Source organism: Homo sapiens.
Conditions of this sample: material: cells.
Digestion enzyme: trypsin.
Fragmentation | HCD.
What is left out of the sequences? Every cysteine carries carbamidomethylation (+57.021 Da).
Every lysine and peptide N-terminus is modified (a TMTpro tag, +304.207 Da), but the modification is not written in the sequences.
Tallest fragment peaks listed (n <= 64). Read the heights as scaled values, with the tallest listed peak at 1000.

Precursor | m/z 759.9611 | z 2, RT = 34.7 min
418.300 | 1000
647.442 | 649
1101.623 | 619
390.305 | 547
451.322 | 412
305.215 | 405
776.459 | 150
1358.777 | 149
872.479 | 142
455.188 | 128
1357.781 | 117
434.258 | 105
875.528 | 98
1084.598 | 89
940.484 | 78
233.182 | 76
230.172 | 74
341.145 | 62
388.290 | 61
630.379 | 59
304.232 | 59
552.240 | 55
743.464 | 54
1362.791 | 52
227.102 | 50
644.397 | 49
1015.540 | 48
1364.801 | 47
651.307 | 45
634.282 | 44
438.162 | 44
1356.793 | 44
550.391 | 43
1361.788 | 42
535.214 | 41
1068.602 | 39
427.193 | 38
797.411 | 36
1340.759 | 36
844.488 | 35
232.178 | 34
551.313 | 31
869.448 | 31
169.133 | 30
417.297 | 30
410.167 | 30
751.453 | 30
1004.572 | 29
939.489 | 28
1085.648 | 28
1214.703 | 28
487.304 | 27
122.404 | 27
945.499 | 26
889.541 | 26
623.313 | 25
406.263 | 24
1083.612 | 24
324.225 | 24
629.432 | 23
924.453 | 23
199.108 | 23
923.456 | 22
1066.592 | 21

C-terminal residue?
The residue is lysine (K).

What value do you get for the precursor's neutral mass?
1517.908 Da, found by subtracting 1.00728 from the m/z and multiplying the difference by 2.

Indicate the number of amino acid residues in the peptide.
8 residues.

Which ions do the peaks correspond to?
y1+ +K at 451.322 | y2+ +V at 550.391 | y3+ +P at 647.442 | y5+ +NN at 875.528 | y6+ +E at 1004.572 | y7+ +P at 1101.623 | y7++ at 551.313 | b1+ +I at 418.300 | b3+ +PE at 644.397 | b5+ +NN at 872.479 | b7+ +PV at 1068.602 | y3-H2O+ at 629.432 | y7-H2O+ at 1083.612 | y7-NH3+ at 1084.598 | a1+ at 390.305 | a5+ at 844.488 | precursor-NH3++ at 751.453 | int PE-CO at 199.108 | int PE at 227.102 | int PEN at 341.145 | int PENN at 455.188 | int PENNP at 552.240 | int PENNPV at 651.307 | tag ion at 305.215

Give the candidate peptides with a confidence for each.
#1 IPENNPVK 98%

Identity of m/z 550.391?
That peak, m/z 550.391, is y2+: the last 2 residues (VK), charge 1+.

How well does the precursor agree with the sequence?
The computed m/z is 759.9604; the error is therefore +0.9 ppm.

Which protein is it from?
Junctional adhesion molecule A (F11R, Q9Y624), residues 40 to 47.